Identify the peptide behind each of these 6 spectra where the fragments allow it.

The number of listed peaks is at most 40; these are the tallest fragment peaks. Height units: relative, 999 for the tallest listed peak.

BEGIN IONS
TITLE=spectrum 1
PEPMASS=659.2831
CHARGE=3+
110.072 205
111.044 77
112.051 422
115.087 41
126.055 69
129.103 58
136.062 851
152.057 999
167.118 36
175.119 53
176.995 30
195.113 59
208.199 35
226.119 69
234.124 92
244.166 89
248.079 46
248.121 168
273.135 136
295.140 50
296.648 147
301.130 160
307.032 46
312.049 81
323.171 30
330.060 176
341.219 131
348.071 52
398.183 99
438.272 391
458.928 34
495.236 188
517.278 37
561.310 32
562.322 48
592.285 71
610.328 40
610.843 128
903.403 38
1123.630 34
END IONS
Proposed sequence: HYPPPPQS[Phospho]AGSSAT[Phospho]PPPK [0.25]; HYPPPPQSAGS[Phospho]SAT[Phospho]PPPK [0.20]; HYPPPPQSAGSS[Phospho]AT[Phospho]PPPK [0.15]; HYPPPPQS[Phospho]AGSS[Phospho]ATPPPK [0.15]; something unlisted [0.25]
The fragments leave the site open.
Annotated peaks (first sequence):
110.072	imm(H)
129.103	y1-H2O
244.166	y2
248.121	b4²⁺
273.135	a2
296.648	b5²⁺
301.130	b2
323.171	int. PPQ
341.219	y3
398.183	b3
438.272	y4
495.236	b4
517.278	int. PPPPQ
592.285	b5
903.403	y9-H2O

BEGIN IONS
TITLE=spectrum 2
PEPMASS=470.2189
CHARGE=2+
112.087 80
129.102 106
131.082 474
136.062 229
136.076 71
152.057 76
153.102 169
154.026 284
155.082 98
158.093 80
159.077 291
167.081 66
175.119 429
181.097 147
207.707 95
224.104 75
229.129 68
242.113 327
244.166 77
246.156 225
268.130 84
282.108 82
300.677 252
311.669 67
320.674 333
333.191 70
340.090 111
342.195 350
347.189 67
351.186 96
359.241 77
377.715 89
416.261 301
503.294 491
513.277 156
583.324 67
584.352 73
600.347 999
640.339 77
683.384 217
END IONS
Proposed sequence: SAT[Phospho]PSGLAR [0.99]
Chemical formula: C35H63N12O16P
Share of listed intensity explained: 65%
Organism: Neurospora crassa
Stretches of unproven order: S1-A2
Annotated peaks:
112.087	imm(R-NH3)
131.082	a2
158.093	y1-NH3
159.077	b2
175.119	y1
229.129	y2-NH3
242.113	b3-H3PO4
246.156	y2
300.677	y6²⁺
340.090	b3
342.195	y7-H3PO4²⁺
359.241	y3
377.715	y8-H3PO4²⁺
416.261	y4
503.294	y5
583.324	y6-NH3
600.347	y6
683.384	y7-H3PO4

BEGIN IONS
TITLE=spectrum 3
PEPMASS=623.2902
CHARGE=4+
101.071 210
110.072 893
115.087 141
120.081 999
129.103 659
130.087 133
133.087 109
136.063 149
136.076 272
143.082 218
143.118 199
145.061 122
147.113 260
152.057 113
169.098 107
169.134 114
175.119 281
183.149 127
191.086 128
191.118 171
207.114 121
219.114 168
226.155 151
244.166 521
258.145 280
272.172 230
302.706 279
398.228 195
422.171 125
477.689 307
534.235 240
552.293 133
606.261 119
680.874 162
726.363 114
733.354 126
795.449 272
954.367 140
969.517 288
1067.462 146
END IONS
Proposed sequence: SGIFSSHHDDQLVSSPSQRT[Phospho]PK [0.70]; SGIFSSHHDDQLVSSPS[Phospho]QRTPK [0.20]
The fragments leave the site open.
Organism: Neurospora crassa
Annotated peaks (first sequence):
101.071	imm(Q)
110.072	imm(H)
120.081	imm(F)
129.103	y1-H2O
130.087	y1-NH3
145.061	b2
147.113	y1
226.155	y2-H2O
244.166	y2
258.145	b3
398.228	y7-H3PO4²⁺
606.261	b11²⁺
795.449	y7-H3PO4
969.517	y9-H3PO4

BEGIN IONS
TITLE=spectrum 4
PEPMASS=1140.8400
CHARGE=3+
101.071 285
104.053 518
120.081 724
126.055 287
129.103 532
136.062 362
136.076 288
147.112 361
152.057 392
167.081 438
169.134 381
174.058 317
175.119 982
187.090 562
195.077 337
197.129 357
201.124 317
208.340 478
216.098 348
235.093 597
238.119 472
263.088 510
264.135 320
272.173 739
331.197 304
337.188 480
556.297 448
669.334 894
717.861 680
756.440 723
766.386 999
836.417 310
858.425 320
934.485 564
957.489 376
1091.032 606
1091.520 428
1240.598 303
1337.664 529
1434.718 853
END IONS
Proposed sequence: MMSQSSEASTSSVAAPVAS[Phospho]PPPPADVSTNPFHR [0.90]
Chemical formula: C141H223N40O53PS2
Share of listed intensity explained: 56%
Organism: Neurospora crassa
Stretches of unproven order: S3-S19, P23-D25, S27-N29, P30-H32
Annotated peaks:
101.071	imm(Q)
104.053	imm(M)
120.081	imm(F)
169.134	int. PV-CO
175.119	y1
197.129	int. PV
216.098	int. SQ
235.093	a2
263.088	b2
556.297	y4
669.334	y12²⁺
717.861	y13²⁺
766.386	y14²⁺
836.417	y16-H3PO4²⁺
858.425	y7
934.485	y18-H3PO4²⁺
957.489	y8
1240.598	y11
1337.664	y12
1434.718	y13

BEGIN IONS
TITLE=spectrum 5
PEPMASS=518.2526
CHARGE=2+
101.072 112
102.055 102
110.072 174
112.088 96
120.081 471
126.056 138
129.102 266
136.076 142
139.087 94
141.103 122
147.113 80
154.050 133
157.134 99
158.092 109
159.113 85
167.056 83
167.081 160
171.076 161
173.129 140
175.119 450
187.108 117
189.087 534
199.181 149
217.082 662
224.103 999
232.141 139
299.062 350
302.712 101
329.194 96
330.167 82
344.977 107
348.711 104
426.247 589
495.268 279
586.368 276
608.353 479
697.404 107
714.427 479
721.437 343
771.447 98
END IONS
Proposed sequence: S[Phospho]PGQGGALLR [0.90]
Chemical formula: C40H71N14O16P
Share of listed intensity explained: 37%
Organism: Neurospora crassa
Stretches of unproven order: S1-P2, G5-L9
Annotated peaks:
101.072	imm(Q)
112.088	imm(R-NH3)
158.092	y1-NH3
167.081	b2-H3PO4
175.119	y1
224.103	b3-H3PO4
426.247	y9-NH3²⁺
586.368	y6
697.404	y7-NH3
714.427	y7
771.447	y8

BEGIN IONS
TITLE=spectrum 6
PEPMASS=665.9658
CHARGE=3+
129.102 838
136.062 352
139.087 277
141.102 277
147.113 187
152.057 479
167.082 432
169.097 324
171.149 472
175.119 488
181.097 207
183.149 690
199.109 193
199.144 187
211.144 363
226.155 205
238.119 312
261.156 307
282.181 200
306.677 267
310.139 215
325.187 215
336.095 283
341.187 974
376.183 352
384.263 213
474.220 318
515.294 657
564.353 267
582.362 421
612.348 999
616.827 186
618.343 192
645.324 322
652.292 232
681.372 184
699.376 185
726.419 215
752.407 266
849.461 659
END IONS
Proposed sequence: ASTPETT[Phospho]PLAPAS[Phospho]PPATAR [0.45]; AST[Phospho]PETTPLAPAS[Phospho]PPATAR [0.25]; ASTPET[Phospho]TPLAPAS[Phospho]PPATAR [0.10]; AS[Phospho]TPETTPLAPAS[Phospho]PPATAR [0.10]
The fragments leave the site open.
Organism: Neurospora crassa
Annotated peaks (first sequence):
175.119	y1
282.181	int. PLA
306.677	y6²⁺
336.095	int. PAS[Phospho]
341.187	y7-H3PO4²⁺
474.220	y9²⁺
515.294	y5
612.348	y6
681.372	y7-H3PO4
752.407	y8-H3PO4
849.461	y9-H3PO4

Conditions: Sample from Neurospora crassa. Digestion protease: trypsin. Which instrument? Q Exactive.